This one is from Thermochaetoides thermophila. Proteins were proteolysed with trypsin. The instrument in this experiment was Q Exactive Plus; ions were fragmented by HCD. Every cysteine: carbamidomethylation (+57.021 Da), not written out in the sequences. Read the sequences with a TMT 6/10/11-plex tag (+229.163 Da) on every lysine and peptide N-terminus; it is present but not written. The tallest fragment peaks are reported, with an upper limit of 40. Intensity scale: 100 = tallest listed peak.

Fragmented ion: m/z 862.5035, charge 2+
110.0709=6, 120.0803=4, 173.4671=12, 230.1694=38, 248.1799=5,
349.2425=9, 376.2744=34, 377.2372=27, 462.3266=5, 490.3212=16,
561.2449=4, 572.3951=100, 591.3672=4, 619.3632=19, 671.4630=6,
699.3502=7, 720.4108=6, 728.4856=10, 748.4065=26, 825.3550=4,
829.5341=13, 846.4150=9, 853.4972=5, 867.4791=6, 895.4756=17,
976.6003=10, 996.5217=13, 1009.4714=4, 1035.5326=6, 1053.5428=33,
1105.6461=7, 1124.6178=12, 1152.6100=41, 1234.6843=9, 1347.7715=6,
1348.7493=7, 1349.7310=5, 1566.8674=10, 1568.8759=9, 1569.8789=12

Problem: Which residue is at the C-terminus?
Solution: Lysine, symbol K.

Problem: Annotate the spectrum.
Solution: y3 = 572.40 | b8 = 1152.61 | whole tag = 230.17 | y1 = 376.27 | b7 = 1053.54 | b1 = 377.24 | b4 = 748.41 | b3 = 619.36 | b5 = 895.48 | b2 = 490.32 | b6 = 996.52 | y6 = 829.53 | a8 = 1124.62 | y7 = 976.60 | y5 = 728.49 | a1 = 349.24 | y9 = 1234.68 | y8 = 1105.65 | b7-H2O = 1035.53 | a4 = 720.41 | a5 = 867.48 | y10 = 1347.77 | y4 = 671.46 | precursor-H2O 2+ = 853.50 | a2 = 462.33 | a3 = 591.37 | Imm-F = 120.08

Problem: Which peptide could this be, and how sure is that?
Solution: FIEEFTGVPVK
P(correct): 0.99

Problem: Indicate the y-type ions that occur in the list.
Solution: y1, y3, y4, y5, y6, y7, y8, y9 and y10.